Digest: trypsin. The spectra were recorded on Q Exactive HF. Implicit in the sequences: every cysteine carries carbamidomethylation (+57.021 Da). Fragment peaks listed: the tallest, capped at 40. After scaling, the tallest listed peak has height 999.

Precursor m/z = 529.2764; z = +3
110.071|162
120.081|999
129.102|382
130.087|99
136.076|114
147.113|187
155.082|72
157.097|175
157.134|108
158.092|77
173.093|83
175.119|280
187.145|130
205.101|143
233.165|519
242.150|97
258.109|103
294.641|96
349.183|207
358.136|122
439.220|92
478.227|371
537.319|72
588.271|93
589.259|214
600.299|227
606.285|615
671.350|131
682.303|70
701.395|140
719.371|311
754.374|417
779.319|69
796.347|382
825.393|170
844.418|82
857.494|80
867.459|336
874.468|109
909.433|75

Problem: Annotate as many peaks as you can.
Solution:
m/z 606.285: y5
m/z 754.374: b7
m/z 478.227: y4
m/z 867.459: b8
m/z 719.371: y6
m/z 175.119: y1
m/z 600.299: b5
m/z 589.259: y5-NH3
m/z 349.183: y3
m/z 294.641: y5-H2O^2
m/z 588.271: y5-H2O
m/z 158.092: y1-NH3

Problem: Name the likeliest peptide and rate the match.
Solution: KVEQDPGLLQESSR (confidence 99%)

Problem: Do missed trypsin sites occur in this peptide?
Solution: 1 missed, following K1.

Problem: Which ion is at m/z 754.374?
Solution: The signal at m/z 754.374 is annotated b7: the first 7 residues (KVEQDPG), charge 1+.

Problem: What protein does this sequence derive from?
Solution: Envoplakin (EVPL, Q92817), residues 1141 to 1154.

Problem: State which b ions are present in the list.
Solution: b5, b7 and b8.